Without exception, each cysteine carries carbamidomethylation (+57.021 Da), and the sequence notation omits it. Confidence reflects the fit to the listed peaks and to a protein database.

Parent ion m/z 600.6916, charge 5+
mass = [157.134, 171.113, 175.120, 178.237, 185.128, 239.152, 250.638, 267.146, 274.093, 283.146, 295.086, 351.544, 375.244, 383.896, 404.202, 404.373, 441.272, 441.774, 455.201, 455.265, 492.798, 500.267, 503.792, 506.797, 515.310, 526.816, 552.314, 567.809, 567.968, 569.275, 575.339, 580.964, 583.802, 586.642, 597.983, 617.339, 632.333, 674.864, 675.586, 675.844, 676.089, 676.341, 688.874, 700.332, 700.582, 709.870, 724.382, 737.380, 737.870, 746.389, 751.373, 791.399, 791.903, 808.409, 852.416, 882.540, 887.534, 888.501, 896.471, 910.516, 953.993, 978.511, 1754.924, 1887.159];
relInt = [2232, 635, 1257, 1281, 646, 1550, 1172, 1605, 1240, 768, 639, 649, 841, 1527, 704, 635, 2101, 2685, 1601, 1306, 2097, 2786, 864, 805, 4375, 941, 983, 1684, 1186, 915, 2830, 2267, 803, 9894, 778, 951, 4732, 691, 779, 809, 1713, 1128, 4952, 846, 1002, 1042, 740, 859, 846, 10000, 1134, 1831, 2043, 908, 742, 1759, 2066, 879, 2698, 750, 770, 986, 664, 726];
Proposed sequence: ALQS(ph)PEHHIDPIYEDRVYQKPPMR
Confidence in the match: 90%
Close rivals: -
Formula: C130H200N37O41PS; Theoretical neutral mass: 2998.4161 Da; Bond coverage: 8 of 23; Protein match: Catenin delta-2 (Ctnnd2, O35927); Protein positions: 409-432; Stretches of unproven order: A1-L2, Q3-P5, E6-I9, P11-I12, E14-K20, P21-M23
Identified fragments:
175.120  y1 +R
500.267  y4 +PPM
250.638  y4^2
709.870  y11^2
791.399  y12^2 +Y
896.471  y14^2 +PI
597.983  y14^3
953.993  y15^2 +D
808.409  y19^3
185.128  b2 +AL
157.134  a2
791.903  y12^2+i

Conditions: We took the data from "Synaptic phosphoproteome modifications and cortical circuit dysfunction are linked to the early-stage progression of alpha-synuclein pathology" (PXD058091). Taxonomy: Mus musculus. Experimental condition: strain: C57; material: sensorimotor cortex homogenate; treatment: alpha-synuclein preformed fibrils; time: 3 months post-injection; extract: phosphopeptide enrichment (PolyMAC). Cleaved with trypsin. Instrument: Orbitrap Fusion Lumos (fragmentation by HCD).